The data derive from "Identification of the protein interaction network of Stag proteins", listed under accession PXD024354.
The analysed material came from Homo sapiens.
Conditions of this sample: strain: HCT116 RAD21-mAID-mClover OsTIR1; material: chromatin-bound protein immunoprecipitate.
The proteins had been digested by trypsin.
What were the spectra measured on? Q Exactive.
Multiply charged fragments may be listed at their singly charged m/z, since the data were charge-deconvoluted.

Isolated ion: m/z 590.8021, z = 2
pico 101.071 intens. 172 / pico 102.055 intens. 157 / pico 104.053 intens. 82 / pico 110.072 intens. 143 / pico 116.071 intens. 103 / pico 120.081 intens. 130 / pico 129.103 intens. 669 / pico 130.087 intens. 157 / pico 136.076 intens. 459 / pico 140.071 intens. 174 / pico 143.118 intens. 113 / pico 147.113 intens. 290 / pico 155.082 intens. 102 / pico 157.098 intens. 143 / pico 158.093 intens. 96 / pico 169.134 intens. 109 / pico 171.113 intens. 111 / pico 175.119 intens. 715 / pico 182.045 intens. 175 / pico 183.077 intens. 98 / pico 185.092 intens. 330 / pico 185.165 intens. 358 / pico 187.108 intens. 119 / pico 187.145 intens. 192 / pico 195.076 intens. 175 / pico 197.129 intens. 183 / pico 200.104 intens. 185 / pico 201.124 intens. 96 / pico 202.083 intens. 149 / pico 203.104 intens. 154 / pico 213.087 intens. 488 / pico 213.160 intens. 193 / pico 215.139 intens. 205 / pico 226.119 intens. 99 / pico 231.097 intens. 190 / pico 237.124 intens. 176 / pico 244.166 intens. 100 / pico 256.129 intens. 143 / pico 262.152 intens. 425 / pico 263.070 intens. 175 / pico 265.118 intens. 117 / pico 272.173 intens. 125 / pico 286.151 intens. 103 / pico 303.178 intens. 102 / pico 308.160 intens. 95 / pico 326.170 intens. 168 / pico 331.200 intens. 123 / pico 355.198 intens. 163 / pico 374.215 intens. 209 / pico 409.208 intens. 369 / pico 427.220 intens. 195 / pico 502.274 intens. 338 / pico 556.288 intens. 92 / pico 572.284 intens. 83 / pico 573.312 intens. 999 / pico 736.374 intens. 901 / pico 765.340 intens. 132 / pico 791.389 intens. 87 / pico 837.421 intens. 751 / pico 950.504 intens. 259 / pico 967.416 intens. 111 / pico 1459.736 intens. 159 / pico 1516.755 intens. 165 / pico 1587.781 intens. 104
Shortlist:
- ETLTYAQAQR (0.99)
Formula: C50H81N15O18 | Precursor mass error: +1.1 ppm | Matched intensity: 53% | Bonds covered: 8 of 9 | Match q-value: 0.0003 | Neutral mass: 1179.590 Da | Stretches of unproven order: E1-T2
Ions assigned: 573.31: y5 | 736.37: y6 | 837.42: y7 | 175.12: y1 | 213.09: b2-H2O | 136.08: Imm-Y | 502.27: y4 | 950.50: y8 | 374.22: y3 | 215.14: int(TL) | 427.22: b4-H2O | 187.15: int(TL-CO) | 231.10: b2 | 200.10: int(AQ) | 197.13: int(TL-H2O) | 237.12: int(TY-CO) | 101.07: Imm-Q | 326.17: b3-H2O | 102.06: a1 | 203.10: a2 | 265.12: int(TY) | 286.15: y2-NH3 | 303.18: y2 | 158.09: y1-NH3 | 556.29: y5-NH3